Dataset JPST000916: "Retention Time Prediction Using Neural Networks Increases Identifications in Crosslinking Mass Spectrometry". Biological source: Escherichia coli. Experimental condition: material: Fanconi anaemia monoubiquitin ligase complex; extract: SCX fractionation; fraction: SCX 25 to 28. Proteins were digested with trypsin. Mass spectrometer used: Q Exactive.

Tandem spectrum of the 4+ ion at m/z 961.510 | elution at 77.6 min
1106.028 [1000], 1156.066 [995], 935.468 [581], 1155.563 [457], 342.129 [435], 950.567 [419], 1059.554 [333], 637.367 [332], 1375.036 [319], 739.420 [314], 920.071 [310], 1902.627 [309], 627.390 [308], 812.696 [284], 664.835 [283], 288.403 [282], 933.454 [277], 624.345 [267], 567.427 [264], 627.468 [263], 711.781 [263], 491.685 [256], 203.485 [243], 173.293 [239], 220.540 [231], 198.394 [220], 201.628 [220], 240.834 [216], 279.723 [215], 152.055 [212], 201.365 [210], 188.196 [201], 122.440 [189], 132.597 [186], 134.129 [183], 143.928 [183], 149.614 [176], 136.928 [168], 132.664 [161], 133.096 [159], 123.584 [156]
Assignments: 637.367 = y_5 | 950.567 = y_8 +VLT | 935.468 = b_17^2 | 1106.028 = b_20^2 +PED | 1155.563 = b_21^2 +V | 342.129 = internal PED | 1156.066 = b_21^2 isotope
Top hit: TFAISPGHM[+15.9949]NQLRAESIPEDVIAGASALVLTSYLVR
Probability correct: 60%